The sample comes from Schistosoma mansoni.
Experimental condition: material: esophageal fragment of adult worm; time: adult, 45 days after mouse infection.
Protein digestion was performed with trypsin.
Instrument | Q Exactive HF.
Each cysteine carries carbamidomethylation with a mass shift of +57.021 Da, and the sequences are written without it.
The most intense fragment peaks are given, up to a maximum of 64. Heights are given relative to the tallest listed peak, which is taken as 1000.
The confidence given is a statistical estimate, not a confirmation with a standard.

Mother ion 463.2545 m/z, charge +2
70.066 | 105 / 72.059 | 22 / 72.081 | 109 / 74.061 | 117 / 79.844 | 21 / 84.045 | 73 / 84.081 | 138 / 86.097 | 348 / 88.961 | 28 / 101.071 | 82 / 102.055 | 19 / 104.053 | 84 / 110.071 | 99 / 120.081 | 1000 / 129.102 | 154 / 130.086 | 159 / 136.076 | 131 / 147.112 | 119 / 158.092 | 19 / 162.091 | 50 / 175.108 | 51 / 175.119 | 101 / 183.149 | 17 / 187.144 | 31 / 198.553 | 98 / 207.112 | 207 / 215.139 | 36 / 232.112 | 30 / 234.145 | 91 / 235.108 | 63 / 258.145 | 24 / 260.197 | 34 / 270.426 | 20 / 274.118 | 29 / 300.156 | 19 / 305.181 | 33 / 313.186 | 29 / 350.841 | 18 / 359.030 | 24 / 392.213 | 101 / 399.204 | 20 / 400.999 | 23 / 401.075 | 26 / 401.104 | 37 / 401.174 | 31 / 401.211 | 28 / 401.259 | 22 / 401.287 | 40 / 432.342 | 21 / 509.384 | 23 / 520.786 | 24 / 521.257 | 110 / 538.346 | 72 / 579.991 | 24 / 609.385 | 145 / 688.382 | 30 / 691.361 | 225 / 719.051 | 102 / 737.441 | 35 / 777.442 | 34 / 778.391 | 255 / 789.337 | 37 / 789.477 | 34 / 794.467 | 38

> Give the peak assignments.
m/z 175.12: y1
m/z 401.29: y3
m/z 538.35: y4
m/z 609.39: y5
m/z 737.44: y6
m/z 794.47: y7
m/z 158.09: y1-NH3
m/z 777.44: y7-NH3
m/z 84.05: imm. Q-NH3
m/z 86.10: imm. L/I
m/z 101.07: imm. Q
m/z 104.05: imm. M
m/z 110.07: imm. H

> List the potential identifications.
MGQAHLLR - 0.99
Probable second peptide in the scan: FSGLESASK (2+), giving y1 147.11, y2 234.15, b2 235.11, y3 305.18, y4 392.21, y5 521.26, y7 691.36, y8 778.39